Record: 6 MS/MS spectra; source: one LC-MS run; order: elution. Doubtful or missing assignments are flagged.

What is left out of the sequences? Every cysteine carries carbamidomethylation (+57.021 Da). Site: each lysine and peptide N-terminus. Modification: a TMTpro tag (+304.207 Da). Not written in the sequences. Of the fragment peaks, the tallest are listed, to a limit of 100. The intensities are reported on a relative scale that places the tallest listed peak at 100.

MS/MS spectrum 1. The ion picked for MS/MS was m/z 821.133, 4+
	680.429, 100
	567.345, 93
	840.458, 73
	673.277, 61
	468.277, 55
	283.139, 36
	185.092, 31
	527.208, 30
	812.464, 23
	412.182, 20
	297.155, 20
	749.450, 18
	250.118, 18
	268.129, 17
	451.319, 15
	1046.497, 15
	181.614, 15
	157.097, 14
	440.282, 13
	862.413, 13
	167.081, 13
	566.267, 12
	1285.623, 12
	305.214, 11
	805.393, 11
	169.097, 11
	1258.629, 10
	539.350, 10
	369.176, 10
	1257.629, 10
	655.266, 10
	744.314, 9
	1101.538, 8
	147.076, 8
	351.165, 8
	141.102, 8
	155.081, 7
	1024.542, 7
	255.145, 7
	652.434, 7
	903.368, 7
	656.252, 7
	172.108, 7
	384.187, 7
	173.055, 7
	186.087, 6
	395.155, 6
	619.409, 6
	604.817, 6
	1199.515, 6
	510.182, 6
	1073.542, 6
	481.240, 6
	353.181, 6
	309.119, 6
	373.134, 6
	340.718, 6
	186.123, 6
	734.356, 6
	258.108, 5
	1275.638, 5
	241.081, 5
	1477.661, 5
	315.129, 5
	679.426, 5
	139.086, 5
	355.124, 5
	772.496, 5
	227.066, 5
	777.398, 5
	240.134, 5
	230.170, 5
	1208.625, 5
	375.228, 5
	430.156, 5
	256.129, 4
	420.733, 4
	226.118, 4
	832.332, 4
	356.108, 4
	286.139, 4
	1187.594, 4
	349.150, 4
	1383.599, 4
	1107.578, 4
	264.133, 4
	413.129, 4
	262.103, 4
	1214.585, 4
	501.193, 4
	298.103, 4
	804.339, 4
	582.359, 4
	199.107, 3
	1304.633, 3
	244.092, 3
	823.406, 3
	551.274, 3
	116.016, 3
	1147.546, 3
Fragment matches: y2 147.076, y3 262.103, y7 673.277, y8 744.314, b1 468.277, b2 567.345, b3 680.429, b4 840.458, b6 1024.542, b17^2 1073.542, y3-H2O 244.092, y4-H2O 373.134, y5-H2O 501.193, y7-H2O 655.266, y7-NH3 656.252, y16-H3PO4 1477.661, b7-H2O 1107.578, b8-H2O 1208.625, a1 440.282, a2 539.350, a3 652.434, a4 812.464, PA-CO internal 141.102, PG internal 155.081, PS-CO internal 157.097, PS-H2O internal 167.081, PA internal 169.097, DG internal 173.055, PS internal 185.092, GQ internal 186.087, TP internal 199.107, QP internal 226.118, PAA internal 240.134, SPA internal 256.129, QE internal 258.108, PST-H2O internal 268.129, PGQ internal 283.139, PST internal 286.139, PAQ internal 297.155, GQE internal 315.129, PSPA internal 353.181, SPAQ internal 384.187, QPAD internal 412.182, GQED internal 430.156, PSPAQ internal 481.240, PGQED internal 527.208, whole tag 305.214
Top hit: YVLCPSTTPSPAQPADRGS(+79.97)PAAPGQEDGA (prob. 0.35); or YVLCPSTT(+79.97)PSPAQPADRGSPAAPGQEDGA (prob. 0.35); or YVLCPST(+79.97)TPSPAQPADRGSPAAPGQEDGA (prob. 0.15)
Same sequence; the site is what is uncertain.

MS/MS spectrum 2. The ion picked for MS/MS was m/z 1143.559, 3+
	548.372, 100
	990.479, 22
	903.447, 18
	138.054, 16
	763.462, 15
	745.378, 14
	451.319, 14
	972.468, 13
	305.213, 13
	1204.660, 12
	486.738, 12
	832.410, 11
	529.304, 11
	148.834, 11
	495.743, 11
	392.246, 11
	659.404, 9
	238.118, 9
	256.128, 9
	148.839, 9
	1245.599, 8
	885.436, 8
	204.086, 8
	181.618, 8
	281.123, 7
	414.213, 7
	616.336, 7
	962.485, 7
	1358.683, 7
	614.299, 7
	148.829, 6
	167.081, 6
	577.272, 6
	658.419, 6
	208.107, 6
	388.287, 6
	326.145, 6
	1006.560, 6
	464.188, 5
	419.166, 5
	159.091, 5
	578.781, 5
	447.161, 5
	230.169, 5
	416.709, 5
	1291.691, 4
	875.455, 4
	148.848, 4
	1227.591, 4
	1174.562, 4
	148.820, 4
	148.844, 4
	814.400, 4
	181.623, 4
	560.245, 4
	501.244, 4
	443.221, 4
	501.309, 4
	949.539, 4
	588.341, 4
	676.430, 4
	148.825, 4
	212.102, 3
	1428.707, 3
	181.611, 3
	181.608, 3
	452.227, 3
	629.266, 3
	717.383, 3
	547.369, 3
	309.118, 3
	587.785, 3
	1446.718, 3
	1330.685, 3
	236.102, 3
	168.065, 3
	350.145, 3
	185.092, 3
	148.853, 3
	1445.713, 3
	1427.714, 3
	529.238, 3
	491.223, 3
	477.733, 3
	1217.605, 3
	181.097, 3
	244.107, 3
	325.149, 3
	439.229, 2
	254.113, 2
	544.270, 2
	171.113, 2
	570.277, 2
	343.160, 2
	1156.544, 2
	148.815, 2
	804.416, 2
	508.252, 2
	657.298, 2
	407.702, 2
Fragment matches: y1 451.319, y2 548.372, y3 676.430, y4 763.462, y5 949.539, y6 1006.560, y8 1204.660, y9 1291.691, b1 392.246, b2 529.304, b3 616.336, b4 745.378, b5 832.410, b5^2 416.709, b6 903.447, b6^2 452.227, b7 990.479, b7^2 495.743, b8^2 544.270, b9 1174.562, b9^2 587.785, b10 1245.599, b11 1358.683, b12 1445.713, y3-H2O 658.419, y3-NH3 659.404, b5-H2O 814.400, b5-H2O^2 407.702, b6-H2O 885.436, b6-H2O^2 443.221, b7-H2O 972.468, b7-H2O^2 486.738, b9-H2O 1156.544, b9-H2O^2 578.781, b10-H2O 1227.591, b10-H2O^2 614.299, b12-H2O 1427.714, a2 501.309, a3 588.341, a4 717.383, a5 804.416, a6 875.455, a7 962.485, a10 1217.605, a11 1330.685, SP-H2O internal 167.081, SP internal 185.092, PN internal 212.102, ASP-H2O internal 238.118, GW internal 244.107, ASP internal 256.128, PNN internal 326.145, SASP internal 343.160, PNNL internal 439.229, PTGWS internal 529.238, PTGWSQ internal 657.298, Imm-W 159.091, whole tag 305.213, b12-H2O+i 1428.707, b12+i 1446.718
Top hit: SHSESASPSALSSS(+79.97)PNNLSPTGWSQPK (prob. 0.70); or SHSESASPSALSS(+79.97)SPNNLSPTGWSQPK (prob. 0.20); or SHSESASPSALSSSPNNLS(+79.97)PTGWSQPK (prob. 0.05)
Same sequence; the site is what is uncertain.

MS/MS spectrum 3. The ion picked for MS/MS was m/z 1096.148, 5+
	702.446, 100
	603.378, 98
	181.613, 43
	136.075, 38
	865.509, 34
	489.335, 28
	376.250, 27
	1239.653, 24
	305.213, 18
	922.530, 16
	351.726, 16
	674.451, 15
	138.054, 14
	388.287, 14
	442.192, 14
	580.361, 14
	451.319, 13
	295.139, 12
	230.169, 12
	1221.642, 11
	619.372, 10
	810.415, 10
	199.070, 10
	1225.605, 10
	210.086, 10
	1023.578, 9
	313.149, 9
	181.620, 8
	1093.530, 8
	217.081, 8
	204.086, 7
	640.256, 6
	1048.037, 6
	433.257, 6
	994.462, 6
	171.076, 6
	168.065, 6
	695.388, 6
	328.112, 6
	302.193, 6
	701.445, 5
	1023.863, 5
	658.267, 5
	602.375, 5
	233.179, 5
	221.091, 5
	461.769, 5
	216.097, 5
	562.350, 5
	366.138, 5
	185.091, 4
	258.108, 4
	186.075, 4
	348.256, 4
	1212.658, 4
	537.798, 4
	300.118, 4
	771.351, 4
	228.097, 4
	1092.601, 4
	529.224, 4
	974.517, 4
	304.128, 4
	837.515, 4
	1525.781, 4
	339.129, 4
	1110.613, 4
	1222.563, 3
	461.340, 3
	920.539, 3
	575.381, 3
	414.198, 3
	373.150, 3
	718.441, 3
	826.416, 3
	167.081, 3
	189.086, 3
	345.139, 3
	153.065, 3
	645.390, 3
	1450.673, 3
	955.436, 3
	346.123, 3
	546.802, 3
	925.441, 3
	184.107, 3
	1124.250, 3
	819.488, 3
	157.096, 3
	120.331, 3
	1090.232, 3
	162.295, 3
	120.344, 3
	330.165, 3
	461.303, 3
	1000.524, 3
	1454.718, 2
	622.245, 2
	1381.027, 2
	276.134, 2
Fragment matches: y1 451.319, y2 580.361, y3 695.388, y4 810.415, y5 925.441, b1 376.250, b2 489.335, b3 603.378, b4 702.446, b5 865.509, b6 922.530, b7 1023.578, b8 1110.613, b9 1239.653, y2-H2O 562.350, y6-H3PO4 994.462, y7-H3PO4 1093.530, y8-H3PO4 1222.563, y10-H3PO4 1450.673, y13-H3PO4^2 1048.037, y16-H3PO4^2 1225.605, b8-H2O 1092.601, b9-H2O 1221.642, a1 348.256, a2 461.340, a3 575.381, a4 674.451, a5 837.515, VG internal 157.096, PS-H2O internal 167.081, TS-H2O internal 171.076, PS internal 185.091, TS internal 189.086, SE-H2O internal 199.070, SQ internal 216.097, SE internal 217.081, YG internal 221.091, QE internal 258.108, PSQ-H2O internal 295.139, PSQ internal 313.149, ESE-H2O internal 328.112, SEL internal 330.165, SQE internal 345.139, ESE internal 346.123, EPSQ internal 442.192, PSQES internal 529.224, GEK internal 619.372, PKD internal 645.390, PSQESE internal 658.267, VGEK internal 718.441, PEEPKD internal 1000.524, Imm-Y 136.075, whole tag 305.213
Top hit: AINVYGTSEPSQESELTTVGEKPEEPKDEVEVS(+79.97)DDDEK (prob. 0.99)
Order not fixed by the main ion series: P10-S33

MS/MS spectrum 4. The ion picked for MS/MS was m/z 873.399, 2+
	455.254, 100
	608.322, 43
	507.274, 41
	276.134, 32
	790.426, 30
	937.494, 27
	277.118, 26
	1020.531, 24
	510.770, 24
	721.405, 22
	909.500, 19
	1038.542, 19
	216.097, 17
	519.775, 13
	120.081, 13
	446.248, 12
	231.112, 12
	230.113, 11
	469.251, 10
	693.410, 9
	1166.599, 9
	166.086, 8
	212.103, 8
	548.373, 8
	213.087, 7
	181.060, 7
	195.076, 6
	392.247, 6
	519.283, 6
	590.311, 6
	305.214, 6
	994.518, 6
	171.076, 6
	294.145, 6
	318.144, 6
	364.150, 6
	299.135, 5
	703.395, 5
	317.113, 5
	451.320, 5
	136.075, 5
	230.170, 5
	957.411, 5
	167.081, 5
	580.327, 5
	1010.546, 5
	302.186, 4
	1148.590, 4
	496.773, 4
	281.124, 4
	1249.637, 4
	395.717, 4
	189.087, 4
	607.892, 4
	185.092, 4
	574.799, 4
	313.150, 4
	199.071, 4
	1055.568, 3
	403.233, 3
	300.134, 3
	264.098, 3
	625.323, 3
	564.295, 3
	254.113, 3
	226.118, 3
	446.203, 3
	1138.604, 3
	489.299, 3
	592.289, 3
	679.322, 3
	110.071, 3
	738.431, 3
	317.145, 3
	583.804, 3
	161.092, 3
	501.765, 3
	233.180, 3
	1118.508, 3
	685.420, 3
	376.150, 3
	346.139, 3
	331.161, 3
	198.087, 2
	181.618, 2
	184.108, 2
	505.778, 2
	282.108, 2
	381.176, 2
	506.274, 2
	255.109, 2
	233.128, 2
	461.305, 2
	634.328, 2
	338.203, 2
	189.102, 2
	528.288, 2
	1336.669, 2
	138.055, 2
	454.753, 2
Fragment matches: y1 166.086, y2 294.145, y3 381.176, b1 392.247, b2 507.274, b3 608.322, b4 721.405, y2-H2O 276.134, y2-NH3 277.118, y3-NH3 364.150, b3-H2O 590.311, b4-H2O 703.395, b5-H3PO4 790.426, b6-H3PO4 937.494, b7-H3PO4 1038.542, b7-H2O 1118.508, b8-H3PO4 1166.599, a3 580.327, a4 693.410, QTS-H2O internal 299.135, TQT-H2O internal 313.150, QTS internal 317.145, TQT internal 331.161, Imm-F 120.081, whole tag 305.214
Top hit: SDTIS(+79.97)FTQTSQF (prob. 0.99)
Order not fixed by the main ion series: S5-T9

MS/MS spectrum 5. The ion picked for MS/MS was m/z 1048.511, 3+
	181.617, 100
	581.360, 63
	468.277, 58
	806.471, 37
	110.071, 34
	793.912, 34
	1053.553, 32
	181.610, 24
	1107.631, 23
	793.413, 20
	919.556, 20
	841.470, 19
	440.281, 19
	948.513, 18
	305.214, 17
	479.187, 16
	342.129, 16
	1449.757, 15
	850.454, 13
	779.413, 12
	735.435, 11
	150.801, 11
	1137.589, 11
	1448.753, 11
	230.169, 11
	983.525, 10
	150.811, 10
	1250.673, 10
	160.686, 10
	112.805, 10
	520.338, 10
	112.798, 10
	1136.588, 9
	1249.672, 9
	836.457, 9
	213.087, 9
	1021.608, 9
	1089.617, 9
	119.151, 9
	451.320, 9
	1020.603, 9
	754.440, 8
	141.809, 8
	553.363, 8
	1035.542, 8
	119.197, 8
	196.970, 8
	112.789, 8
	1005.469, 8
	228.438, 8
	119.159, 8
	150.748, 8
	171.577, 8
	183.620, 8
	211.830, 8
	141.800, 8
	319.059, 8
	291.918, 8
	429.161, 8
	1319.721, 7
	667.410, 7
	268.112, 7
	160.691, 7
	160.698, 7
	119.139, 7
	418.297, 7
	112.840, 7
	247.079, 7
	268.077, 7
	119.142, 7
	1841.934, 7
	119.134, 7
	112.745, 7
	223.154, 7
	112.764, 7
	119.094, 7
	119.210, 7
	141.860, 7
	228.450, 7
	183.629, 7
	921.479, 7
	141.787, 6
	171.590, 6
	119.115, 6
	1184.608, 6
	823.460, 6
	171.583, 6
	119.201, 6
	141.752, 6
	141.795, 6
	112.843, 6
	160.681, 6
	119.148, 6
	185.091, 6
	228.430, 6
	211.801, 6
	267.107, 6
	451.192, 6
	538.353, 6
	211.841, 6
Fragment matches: y1 451.320, y2 538.353, b1 468.277, b2 581.360, b4 735.435, b5 806.471, b6 919.556, b7 1020.603, b8 1107.631, b10 1319.721, b11 1448.753, b12^2 793.413, y2-H2O 520.338, y3-H2O 667.410, y4-H3PO4 754.440, y5-H3PO4 841.470, y7-H3PO4 1053.553, b8-H2O 1089.617, a1 440.281, a2 553.363, PDE internal 342.129, SPDE internal 429.161, PDEH internal 479.187, Imm-H 110.071, whole tag 305.214, b12^2+i 793.912, b7+i 1021.608, b11+i 1449.757
Top hit: YLPGAITSPDEHILT(+79.97)PDSS(+79.97)FSK (prob. 0.50); or YLPGAITSPDEHILT(+79.97)PDSSFS(+79.97)K (prob. 0.40); or YLPGAITSPDEHILT(+79.97)PDS(+79.97)SFSK (prob. 0.05)
Same sequence; the site is what is uncertain.

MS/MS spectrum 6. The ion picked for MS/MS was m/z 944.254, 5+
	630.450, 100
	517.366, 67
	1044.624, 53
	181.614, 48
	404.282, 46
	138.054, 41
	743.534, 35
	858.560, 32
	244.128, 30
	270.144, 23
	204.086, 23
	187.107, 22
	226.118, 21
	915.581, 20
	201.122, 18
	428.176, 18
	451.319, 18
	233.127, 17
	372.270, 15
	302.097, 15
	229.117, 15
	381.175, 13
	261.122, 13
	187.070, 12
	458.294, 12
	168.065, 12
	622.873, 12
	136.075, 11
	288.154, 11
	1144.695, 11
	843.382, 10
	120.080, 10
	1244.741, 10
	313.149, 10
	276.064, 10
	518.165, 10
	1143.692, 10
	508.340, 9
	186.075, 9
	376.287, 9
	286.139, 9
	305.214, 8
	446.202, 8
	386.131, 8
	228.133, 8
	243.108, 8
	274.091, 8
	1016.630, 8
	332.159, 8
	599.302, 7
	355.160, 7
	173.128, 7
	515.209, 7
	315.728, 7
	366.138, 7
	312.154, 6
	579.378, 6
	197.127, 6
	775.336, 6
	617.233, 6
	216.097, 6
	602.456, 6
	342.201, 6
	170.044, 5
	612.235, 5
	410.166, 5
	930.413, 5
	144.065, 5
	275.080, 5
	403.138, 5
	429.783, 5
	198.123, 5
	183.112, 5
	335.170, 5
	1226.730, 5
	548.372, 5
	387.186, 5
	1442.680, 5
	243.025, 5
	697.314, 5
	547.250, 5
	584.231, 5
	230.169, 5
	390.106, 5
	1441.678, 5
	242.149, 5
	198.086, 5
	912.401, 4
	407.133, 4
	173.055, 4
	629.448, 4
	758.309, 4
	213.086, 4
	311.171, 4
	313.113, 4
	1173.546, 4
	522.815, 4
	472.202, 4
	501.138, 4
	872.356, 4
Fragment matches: y3 386.131, b1 404.282, b2 517.366, b3 630.450, b4 743.534, b5 858.560, b6 915.581, b7 1044.624, b8 1143.692, b9 1244.741, y2-H3PO4 187.107, y3-H3PO4 288.154, b9-H2O 1226.730, a1 376.287, a3 602.456, a7 1016.630, LDG internal 286.139, DGE internal 302.097, PQS internal 313.149, PYA internal 332.159, LLD internal 342.201, GEVT internal 387.186, DCN internal 390.106, CNQ internal 403.138, PQSD internal 428.176, PYAN internal 446.202, PQSDS internal 515.209, DCNQ internal 518.165, PYANT internal 547.250, Imm-Y 136.075, whole tag 305.214, b8+i 1144.695
Top hit: VLLLDGEVTPYANTNNNAVDCNQVQLPQSDSSLQSLETS(+79.97)V (prob. 0.75); or VLLLDGEVTPYANTNNNAVDCNQVQLPQSDSSLQSLET(+79.97)SV (prob. 0.10)
Same sequence; the site is what is uncertain.

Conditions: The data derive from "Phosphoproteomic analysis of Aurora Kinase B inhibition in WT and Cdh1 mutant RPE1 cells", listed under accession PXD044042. This sample is of Homo sapiens origin. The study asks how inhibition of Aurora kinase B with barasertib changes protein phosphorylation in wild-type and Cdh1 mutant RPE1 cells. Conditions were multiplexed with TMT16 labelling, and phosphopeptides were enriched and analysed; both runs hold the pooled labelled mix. Enzyme used for proteolysis: trypsin. Spectra were recorded on Orbitrap Eclipse using HCD fragmentation.